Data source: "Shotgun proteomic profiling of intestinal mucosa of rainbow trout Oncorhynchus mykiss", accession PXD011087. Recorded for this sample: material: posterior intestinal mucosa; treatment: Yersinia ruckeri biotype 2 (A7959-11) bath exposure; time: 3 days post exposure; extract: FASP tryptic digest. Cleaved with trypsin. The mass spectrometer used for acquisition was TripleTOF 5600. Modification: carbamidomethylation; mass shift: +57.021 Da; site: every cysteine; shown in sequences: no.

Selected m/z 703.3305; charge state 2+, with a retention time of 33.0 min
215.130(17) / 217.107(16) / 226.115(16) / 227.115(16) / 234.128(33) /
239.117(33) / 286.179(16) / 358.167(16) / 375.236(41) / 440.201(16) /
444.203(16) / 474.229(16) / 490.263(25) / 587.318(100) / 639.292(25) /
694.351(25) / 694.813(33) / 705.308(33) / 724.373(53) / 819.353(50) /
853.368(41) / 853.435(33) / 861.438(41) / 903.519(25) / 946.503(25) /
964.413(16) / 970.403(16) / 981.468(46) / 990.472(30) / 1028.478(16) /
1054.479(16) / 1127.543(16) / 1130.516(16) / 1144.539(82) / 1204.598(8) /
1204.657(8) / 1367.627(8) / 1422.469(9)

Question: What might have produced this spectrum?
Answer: NFYQEHPDVTR
Est. probability: 0.99

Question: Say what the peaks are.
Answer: a(2) = 234.128, y(3) = 375.236, y(4) = 490.263, y(5) = 587.318, precursor-17^2 = 694.813, y(6) = 724.373, b(6) = 819.353, y(8) = 981.468, y(9) = 1144.539

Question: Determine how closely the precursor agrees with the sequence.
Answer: The calculated m/z equals 703.3284; accordingly, the error equals +3.0 ppm.

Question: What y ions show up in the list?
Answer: y3, y4, y5, y6, y8 and y9.

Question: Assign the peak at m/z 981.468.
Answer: The peak at m/z 981.468 is assigned to y(8), which represents the last 8 residues (QEHPDVTR), charge 1+.